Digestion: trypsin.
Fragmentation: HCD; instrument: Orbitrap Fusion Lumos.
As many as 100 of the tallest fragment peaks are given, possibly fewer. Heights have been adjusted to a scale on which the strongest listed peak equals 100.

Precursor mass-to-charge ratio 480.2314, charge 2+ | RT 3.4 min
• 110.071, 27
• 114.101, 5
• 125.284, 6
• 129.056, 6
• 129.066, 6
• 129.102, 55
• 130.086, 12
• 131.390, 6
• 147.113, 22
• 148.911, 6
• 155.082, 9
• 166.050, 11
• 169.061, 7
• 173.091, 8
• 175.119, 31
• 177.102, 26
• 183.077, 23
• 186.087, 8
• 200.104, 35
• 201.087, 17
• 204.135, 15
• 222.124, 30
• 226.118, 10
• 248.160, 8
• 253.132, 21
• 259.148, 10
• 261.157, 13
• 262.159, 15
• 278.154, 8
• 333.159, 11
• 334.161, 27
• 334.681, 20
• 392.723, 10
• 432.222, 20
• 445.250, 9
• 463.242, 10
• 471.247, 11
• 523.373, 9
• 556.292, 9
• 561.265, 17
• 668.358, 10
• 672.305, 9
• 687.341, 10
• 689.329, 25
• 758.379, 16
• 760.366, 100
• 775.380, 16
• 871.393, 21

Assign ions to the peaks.
175.12 -> y1+, 183.08 -> b2-NH3+, 200.10 -> b2+, 253.13 -> b3-H2O+, 432.22 -> y3+, 561.27 -> y4+, 672.31 -> y5-NH3+, 689.33 -> y5+, 760.37 -> y6+, 871.39 -> y7-NH3+

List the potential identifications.
AQAQEQER (near certain)

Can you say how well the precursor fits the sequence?
The mass error is +1.5 ppm, as the calculated m/z is 480.2307.

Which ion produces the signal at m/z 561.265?
That peak, m/z 561.265, is y4+: the last 4 residues (EQER), charge 1+.

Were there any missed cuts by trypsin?
Count: 0.